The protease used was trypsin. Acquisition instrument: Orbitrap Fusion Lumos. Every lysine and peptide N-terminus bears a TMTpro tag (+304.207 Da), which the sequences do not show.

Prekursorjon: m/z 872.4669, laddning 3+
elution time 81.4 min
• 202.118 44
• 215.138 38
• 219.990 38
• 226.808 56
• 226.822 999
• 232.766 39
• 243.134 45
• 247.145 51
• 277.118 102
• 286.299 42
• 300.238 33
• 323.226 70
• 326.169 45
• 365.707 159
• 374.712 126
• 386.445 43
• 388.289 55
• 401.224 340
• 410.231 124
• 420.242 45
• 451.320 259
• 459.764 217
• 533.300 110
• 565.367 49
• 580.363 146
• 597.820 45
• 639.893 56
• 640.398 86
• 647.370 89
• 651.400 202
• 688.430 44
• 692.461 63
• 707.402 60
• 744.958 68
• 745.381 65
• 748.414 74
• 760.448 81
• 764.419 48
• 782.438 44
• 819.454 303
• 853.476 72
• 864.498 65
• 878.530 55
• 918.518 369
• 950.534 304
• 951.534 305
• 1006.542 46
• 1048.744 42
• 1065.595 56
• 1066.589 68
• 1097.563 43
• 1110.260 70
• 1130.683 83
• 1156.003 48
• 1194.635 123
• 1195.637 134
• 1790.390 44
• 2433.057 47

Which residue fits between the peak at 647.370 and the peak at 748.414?
For a gap of 101.044, the match is threonine (T), with residue mass 101.048.

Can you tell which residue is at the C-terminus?
Residue: lysine (K).

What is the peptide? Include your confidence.
DVQTAVFEIETQPAMAEK (0.99)

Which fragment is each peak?
420.242 [b(1)], 451.320 [y(1)], 580.363 [y(2)], 647.370 [b(3)], 651.400 [y(3)], 748.414 [b(4)], 782.438 [y(4)], 819.454 [b(5)], 853.476 [y(5)], 918.518 [b(6)], 950.534 [y(6)], 951.534 [y(6) M+1], 1065.595 [b(7)], 1066.589 [b(7) M+1], 1194.635 [b(8)], 1195.637 [b(8) M+1]